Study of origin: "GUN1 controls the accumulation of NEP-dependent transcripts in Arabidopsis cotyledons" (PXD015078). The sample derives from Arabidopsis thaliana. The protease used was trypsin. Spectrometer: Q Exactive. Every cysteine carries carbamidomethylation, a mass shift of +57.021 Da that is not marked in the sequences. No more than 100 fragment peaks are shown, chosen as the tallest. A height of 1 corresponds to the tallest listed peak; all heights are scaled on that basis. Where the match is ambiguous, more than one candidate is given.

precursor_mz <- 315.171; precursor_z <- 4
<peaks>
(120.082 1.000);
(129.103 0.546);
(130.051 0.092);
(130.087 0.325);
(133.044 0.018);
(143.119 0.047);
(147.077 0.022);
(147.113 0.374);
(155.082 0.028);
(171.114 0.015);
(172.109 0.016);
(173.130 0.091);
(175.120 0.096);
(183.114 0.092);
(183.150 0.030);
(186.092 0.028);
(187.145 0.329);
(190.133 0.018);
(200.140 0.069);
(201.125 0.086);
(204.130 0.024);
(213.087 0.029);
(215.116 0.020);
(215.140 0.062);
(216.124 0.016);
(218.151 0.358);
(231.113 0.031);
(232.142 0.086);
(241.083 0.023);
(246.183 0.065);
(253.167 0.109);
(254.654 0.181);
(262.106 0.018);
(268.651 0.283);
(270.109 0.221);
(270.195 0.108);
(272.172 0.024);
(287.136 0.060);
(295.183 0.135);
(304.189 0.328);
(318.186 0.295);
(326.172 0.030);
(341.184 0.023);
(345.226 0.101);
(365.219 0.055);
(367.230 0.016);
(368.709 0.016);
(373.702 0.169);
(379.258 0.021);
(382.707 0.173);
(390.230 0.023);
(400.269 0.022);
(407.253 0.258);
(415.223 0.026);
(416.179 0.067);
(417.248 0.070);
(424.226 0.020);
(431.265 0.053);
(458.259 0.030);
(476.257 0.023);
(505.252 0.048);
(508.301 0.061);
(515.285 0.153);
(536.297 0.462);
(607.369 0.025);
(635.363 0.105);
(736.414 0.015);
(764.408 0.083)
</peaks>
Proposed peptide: LRHEVEEFAK
Assignment confidence: 99%
Chemical formula: C56H88N16O17 | Theoretical neutral mass: 1256.6513 Da | Matched intensity: 65% | Bonds covered: 8 of 9 | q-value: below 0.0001 | Measured neutral mass: 1256.655 Da | Stretches of unproven order: L1-R2
Annotated peaks:
y1: 147.113
y2: 218.151
y3: 365.219
y3++: 183.114
b2: 270.195
b3: 407.253
b3++: 204.130
b4: 536.297
b4++: 268.651
b5: 635.363
b5++: 318.186
b6: 764.408
b6++: 382.707
y1-H2O: 129.103
y1-NH3: 130.087
y2-H2O: 200.140
y2-NH3: 201.125
y4-H2O: 476.257
b2-NH3: 253.167
b3-NH3: 390.230
b6-H2O++: 373.702
a3: 379.258
a4: 508.301
a5: 607.369
a6: 736.414
immonium F: 120.082